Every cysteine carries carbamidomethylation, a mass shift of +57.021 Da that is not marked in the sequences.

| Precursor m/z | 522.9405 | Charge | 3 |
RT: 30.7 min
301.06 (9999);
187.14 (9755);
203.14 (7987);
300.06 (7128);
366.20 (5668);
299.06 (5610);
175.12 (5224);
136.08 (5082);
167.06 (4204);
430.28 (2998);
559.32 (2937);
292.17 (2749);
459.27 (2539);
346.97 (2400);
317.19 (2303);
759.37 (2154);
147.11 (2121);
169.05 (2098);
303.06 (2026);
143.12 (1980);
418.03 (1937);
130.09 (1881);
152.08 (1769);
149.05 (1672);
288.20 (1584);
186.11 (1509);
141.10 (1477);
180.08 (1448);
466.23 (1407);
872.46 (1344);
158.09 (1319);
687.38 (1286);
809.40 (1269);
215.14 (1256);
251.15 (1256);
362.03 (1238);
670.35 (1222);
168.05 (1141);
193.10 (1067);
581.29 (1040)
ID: VALHCVEAQELAAR
Probability correct: 0.99
Competing matches: n/a
Mods: only the fixed ones
Chemical formula: C66H111N21O21S
Precursor error: +0.8 ppm
Cleavages seen: 7 of 13
Protein's organism: Equus caballus
Precursor neutral mass: 1565.800 Da
Matched peaks:
m/z 175.12: y1+
m/z 430.28: y4+
m/z 559.32: y5+
m/z 317.19: y3+
m/z 143.12: a2+
m/z 158.09: y1-NH3+
m/z 687.38: y6+
m/z 809.40: b7+
m/z 670.35: y6-NH3+
m/z 581.29: b5+

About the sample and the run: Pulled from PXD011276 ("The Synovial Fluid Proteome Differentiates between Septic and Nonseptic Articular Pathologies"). The sample was prepared from Equus caballus. Sample conditions: material: synovial fluid; health: osteochondrosis; extract: ProteoMiner low-abundance protein enrichment, on-bead tryptic digest. Proteins were cut into peptides with trypsin. The mass spectrometer was Q Exactive.